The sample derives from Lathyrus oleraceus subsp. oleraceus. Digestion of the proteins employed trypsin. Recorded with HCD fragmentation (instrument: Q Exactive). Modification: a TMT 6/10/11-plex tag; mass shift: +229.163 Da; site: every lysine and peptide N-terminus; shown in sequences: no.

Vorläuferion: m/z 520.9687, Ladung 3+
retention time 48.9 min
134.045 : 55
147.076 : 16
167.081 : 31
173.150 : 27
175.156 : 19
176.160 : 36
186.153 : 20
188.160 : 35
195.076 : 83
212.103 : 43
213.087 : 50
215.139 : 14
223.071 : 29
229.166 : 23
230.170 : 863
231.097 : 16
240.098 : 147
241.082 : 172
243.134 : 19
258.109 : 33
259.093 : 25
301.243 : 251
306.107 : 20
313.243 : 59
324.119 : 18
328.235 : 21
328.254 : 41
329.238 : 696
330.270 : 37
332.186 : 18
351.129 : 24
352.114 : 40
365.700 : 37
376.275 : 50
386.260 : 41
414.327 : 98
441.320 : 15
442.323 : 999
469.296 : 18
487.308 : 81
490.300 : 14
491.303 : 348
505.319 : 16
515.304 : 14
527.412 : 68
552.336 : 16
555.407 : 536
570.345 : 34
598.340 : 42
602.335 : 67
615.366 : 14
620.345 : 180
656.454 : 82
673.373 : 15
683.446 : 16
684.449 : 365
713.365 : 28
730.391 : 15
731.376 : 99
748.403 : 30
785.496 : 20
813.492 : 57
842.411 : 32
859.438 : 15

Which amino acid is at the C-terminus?
D (aspartate).

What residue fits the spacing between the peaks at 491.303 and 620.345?
The gap is 129.042, which matches glutamate (E), residue mass 129.043.

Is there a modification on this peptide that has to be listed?
No.

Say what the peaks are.
* 134.05 = y1
* 491.30 = y2
* 620.35 = y3
* 748.40 = y4
* 329.24 = b1
* 442.32 = b2
* 555.41 = b3
* 684.45 = b4
* 813.49 = b5
* 602.34 = y3-H2O
* 730.39 = y4-H2O
* 731.38 = y4-NH3
* 365.70 = y4-H2O 2+
* 859.44 = y5-H2O
* 301.24 = a1
* 414.33 = a2
* 527.41 = a3
* 656.45 = a4
* 785.50 = a5
* 215.14 = int(LE-CO)
* 231.10 = int(EE-CO)
* 240.10 = int(EQ-H2O)
* 241.08 = int(EE-H2O)
* 243.13 = int(LE)
* 258.11 = int(EQ)
* 259.09 = int(EE)
* 469.30 = int(EK-H2O)
* 487.31 = int(EK)
* 615.37 = int(QEK)
* 230.17 = whole tag

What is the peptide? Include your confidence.
VLLEEQEKD (firm)

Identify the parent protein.
Convicilin (CVCB, P13919, Pisum sativum), residues 361 to 369; it is shared, with other genes numbering 1.